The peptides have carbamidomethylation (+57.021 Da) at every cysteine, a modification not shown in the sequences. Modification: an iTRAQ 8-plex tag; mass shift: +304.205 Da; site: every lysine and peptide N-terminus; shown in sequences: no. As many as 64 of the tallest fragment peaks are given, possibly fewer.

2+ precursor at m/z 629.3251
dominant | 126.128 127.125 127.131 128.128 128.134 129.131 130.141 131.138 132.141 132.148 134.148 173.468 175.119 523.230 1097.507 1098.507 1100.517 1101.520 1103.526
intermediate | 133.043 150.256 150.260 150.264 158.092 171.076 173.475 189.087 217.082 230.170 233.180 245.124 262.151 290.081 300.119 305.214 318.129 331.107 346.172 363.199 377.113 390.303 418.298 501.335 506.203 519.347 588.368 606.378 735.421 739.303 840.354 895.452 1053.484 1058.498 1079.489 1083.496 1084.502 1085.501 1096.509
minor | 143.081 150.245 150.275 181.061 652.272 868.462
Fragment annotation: y1 +R (175.119) | y2 +S (262.151) | y3 +T (363.199) | y4 +C (523.230) | y5 +E (652.272) | y6 +S (739.303) | y7 +T (840.354) | b1 +L (418.298) | b2 +T (519.347) | b3 +S (606.378) | b4 +E (735.421) | b5 +C (895.452) | y1-NH3 (158.092) | y2-NH3 (245.124) | y3-NH3 (346.172) | y4-NH3 (506.203) | y5-NH3^2+ (318.129) | b2-H2O (501.335) | b3-H2O (588.368) | a1 (390.303) | imm C(cam) (133.043) | tag ion (305.214)
Top candidate: LTSECTSR (confidence 99%)
Formula: C43[13C]7H88N15[15N]O19S | Calculated mass: 1256.6338 Da | Species: Saccharomyces cerevisiae | Order not shown by the fragments: none

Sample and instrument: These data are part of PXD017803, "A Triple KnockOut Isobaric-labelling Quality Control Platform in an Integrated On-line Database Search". The sample was taken from Saccharomyces cerevisiae. The proteins had been digested by trypsin. Peptides were fragmented with HCD.